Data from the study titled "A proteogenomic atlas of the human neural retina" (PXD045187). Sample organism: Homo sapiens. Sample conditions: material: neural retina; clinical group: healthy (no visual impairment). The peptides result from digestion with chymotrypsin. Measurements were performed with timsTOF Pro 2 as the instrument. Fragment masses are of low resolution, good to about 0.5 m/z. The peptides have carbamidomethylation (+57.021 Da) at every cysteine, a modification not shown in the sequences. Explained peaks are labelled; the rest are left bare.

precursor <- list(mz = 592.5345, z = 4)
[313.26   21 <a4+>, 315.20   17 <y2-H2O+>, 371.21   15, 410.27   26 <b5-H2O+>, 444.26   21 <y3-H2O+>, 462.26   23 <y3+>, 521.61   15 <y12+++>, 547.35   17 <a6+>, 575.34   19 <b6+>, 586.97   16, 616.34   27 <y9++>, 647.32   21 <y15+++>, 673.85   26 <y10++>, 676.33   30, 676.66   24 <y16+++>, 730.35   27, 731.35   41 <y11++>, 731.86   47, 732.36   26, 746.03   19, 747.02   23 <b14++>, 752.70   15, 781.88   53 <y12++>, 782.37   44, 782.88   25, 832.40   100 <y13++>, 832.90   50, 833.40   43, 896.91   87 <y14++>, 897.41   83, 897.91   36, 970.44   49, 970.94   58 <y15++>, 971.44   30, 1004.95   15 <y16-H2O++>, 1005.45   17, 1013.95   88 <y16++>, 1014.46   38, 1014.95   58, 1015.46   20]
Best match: IGGLSFETTDDSLREHFEKW - confident
Modifications: none
Calculated mass: 2366.1179 Da
Intensity explained: 51%
Cleavages seen: 10 of 19
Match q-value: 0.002
Order not shown by the fragments: I1-L4, S12-R14, E15-F17, E18-W20